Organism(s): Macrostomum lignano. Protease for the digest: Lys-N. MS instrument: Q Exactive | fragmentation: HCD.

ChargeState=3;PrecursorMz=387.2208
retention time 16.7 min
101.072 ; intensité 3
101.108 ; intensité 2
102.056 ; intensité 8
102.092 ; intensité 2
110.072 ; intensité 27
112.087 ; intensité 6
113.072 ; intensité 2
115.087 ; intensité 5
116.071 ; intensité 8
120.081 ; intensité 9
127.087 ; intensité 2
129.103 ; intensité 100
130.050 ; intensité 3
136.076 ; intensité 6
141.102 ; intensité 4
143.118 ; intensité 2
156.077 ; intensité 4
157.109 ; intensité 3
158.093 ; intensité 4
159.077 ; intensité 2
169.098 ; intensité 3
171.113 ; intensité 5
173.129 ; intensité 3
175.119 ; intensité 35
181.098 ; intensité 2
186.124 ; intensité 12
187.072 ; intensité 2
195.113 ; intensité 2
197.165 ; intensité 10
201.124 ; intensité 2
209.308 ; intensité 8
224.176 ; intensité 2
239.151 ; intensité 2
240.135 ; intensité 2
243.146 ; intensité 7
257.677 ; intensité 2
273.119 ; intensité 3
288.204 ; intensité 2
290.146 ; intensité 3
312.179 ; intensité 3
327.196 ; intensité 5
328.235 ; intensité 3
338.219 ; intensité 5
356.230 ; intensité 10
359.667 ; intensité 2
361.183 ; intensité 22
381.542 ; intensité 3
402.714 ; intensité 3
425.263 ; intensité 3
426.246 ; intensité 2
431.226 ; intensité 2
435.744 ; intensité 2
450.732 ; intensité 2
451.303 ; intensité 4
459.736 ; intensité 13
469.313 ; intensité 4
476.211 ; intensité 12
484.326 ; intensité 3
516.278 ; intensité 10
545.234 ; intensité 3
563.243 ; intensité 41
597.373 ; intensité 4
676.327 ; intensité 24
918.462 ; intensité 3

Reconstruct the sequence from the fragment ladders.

With a charge of 3+, the precursor at m/z 387.2208 amounts to 1158.641 Da as a neutral molecule.

y ladder as read from the C-terminus, with water plus a proton (19.018) as the base:
y1 175.119: +156.101 = R
y2 290.146: +115.027 = D
y3 361.183: +71.037 = A
y4 476.211: +115.028 = D
y5 563.243: +87.032 = S
y6 676.327: +113.084 = L/I
y 918.462: +242.135 = a gap (could be E + L/I, or K + N, in either order)
MH+ exceeds the last y ion by 241.19, corresponding to a gap (could be K + L/I, in either order)

b ions in order from the N-terminus, measured from a proton (1.007):
b 356.230: +355.223 = an unresolved gap
b 484.326: +128.096 = K

From b 356.230, y 918.462 and the neutral mass: 114.04 = a gap consistent with N, or G + G

What the steps support is <241.19><114.04>KLSDADR; they leave the rest open. Each L may be isoleucine.

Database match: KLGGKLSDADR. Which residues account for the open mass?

The gap of 241.19 is KL, calculated 241.179.
The gap of 114.04 is GG, calculated 114.043.
Peptide mass: 1158.636 Da (calculated).

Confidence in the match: firm, 99%
Identified fragments: a1 (101.108); imm. R-17 (112.087); b3-18^2 (141.102); int. LG-28 (143.118); y1-18 (157.109); y1-17 (158.093); int. DA-28 (159.077); int. LG (171.113); int. LS-28 (173.129); y1 (175.119); y3^2 (181.098); int. GK (186.124); int. DA (187.072); int. LS (201.124); b2-18 (224.176); int. GGK (243.146); y2-17 (273.119); y2 (290.146); a4 (328.235); b4-18 (338.219); b4 (356.230); y3 (361.183); precursor-17^3 (381.542); y7^2 (402.714); y8^2 (431.226); y9-18^2 (450.732); y9^2 (459.736); y4 (476.211); b5 (484.326); y10^2 (516.278); y5-18 (545.234); y5 (563.243); y6 (676.327); y9 (918.462)